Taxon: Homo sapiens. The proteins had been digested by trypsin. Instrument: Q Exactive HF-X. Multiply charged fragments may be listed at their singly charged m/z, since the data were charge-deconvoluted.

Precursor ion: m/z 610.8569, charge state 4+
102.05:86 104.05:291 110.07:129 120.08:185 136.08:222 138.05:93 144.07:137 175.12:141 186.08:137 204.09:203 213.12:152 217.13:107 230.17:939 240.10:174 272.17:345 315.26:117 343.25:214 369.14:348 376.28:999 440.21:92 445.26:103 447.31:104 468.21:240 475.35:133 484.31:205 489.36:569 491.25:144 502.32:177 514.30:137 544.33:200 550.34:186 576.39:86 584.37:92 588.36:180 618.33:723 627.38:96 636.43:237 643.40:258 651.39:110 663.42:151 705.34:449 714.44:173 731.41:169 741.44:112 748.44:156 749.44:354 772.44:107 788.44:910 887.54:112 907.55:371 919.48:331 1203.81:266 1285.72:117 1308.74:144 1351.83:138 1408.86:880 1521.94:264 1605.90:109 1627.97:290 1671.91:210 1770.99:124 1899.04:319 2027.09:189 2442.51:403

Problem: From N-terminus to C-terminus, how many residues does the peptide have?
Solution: Number of residues: 17.

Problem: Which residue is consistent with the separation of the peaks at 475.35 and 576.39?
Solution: The gap is 101.04, which matches threonine (T), residue mass 101.05.

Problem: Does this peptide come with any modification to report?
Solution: Affirmative: a TMT 6/10/11-plex tag on the N-terminus, a TMT 6/10/11-plex tag on K11 and a TMT 6/10/11-plex tag on K17.

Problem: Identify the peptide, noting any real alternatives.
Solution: [TMT6plex]-GTTEIGMIGSK[TMT6plex]PFSTVK[TMT6plex]
Certainty: secure, 99%

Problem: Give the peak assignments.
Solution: 376.28 = y1 +K[TMT6plex] | 475.35 = y2 +V | 576.39 = y3 +T | 663.42 = y4 +S | 907.55 = y6 +PF | 1351.83 = y8 +SK[TMT6plex] | 1408.86 = y9 +G | 1521.94 = y10 +I | 651.39 = y14(3+) | 618.33 = b4 | 731.41 = b5 +I | 788.44 = b6 +G | 919.48 = b7 +M | 484.31 = internal-GSK[TMT6plex]-18 | 502.32 = internal-GSK[TMT6plex] | 102.05 = imm(E) | 104.05 = imm(M) | 120.08 = imm(F) | 230.17 = cleaved tag

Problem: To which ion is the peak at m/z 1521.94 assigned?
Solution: m/z 1521.94 is due to y10, that is, the last 10 residues (IGSKPFSTVK), charge 1+.

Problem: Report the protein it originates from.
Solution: Pleckstrin homology domain-containing family A member 5 (PLEKHA5, Q9HAU0), residues 780 to 796.

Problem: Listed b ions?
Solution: b4, b5, b6 and b7.

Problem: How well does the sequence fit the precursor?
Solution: Against the calculated m/z of 610.8577, the error is -1.3 ppm.